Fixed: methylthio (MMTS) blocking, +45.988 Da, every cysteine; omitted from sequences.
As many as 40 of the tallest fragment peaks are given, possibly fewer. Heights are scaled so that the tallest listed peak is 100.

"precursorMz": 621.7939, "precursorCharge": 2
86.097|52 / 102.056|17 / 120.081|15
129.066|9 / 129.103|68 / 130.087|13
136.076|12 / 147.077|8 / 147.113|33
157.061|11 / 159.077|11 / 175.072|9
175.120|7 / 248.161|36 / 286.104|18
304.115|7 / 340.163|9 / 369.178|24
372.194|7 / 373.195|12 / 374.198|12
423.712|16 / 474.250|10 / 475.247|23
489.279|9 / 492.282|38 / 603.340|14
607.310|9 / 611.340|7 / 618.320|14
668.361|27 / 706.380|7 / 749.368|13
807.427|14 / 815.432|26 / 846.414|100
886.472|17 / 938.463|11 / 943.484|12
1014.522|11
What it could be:
* [Gln->pyro-Glu]-QEGVPMENTVR - 0.90
Theoretical neutral mass: 1241.5710 Da | Precursor error: +1.8 ppm | Bonds covered: 5 of 10 | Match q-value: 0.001 | Protein: Nuclear cap-binding protein complex subunit 1 (STO1, P34160) | Taxon: Saccharomyces cerevisiae | Precursor neutral mass: 1241.573 Da | Order not shown by the fragments: Q1-V4, N8-V10
Fragment annotation: y7 = 846.41 | imm E = 102.06 | y7++ = 423.71 | y5 = 618.32 | y6 = 749.37 | y4 = 489.28 | y1 = 175.12
Likely interfering peptide: SSEMTVDPTFK (2+), giving y1 = 147.11 | b2 = 175.07 | b3 = 304.12 | y4 = 492.28 | y5 = 607.31 | y6 = 706.38 | y7 = 807.43 | y8 = 938.46

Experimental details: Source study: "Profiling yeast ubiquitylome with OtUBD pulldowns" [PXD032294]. The sample was prepared from Saccharomyces cerevisiae. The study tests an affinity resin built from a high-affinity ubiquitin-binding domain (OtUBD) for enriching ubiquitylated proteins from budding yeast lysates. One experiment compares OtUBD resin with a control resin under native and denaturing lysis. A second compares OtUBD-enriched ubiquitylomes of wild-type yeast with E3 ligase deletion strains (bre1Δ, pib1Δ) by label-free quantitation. The enzyme used for digestion was trypsin. Measured on Q Exactive.